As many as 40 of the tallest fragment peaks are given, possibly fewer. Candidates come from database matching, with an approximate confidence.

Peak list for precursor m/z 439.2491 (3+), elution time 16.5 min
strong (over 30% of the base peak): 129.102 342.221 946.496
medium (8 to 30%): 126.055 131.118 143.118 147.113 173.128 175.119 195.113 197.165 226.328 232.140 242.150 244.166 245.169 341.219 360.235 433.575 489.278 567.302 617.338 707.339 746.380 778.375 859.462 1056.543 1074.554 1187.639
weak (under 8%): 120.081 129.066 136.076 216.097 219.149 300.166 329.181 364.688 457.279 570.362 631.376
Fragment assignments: y1 +R 175.119, y2 +G 232.140, y3 +K 360.235, y4 +E 489.278, y5 +Q 617.338, y6 +E 746.380, y7 +L 859.462, y8 +S 946.496, y9 +Q 1074.554, y10 +L 1187.639, b4 457.279, b5 +L 570.362, y5-H2O²⁺ 300.166, y6-H2O²⁺ 364.688, y9-H2O 1056.543, precursor-NH3³⁺ 433.575, QS internal 216.097, LQ internal 242.150, LQS internal 329.181
Peptide matches:
* KLQSLEQEKGR (confident, 99%)
Calculated monoisotopic mass: 1314.7256 Da
Precursor error: -0.1 ppm
Share of listed intensity explained: 46%
Bonds covered: 10 of 10
From protein: Neurabin-2 (Ppp1r9b, O35274)
Stretches of unproven order: none

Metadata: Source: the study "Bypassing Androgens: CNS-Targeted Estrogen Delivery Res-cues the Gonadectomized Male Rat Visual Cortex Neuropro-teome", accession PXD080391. Species of origin: Rattus norvegicus. Conditions of this sample: strain: Brown Norway; material: visual cortex. Proteins were proteolysed with trypsin. Instrument of acquisition: Orbitrap Exploris 480.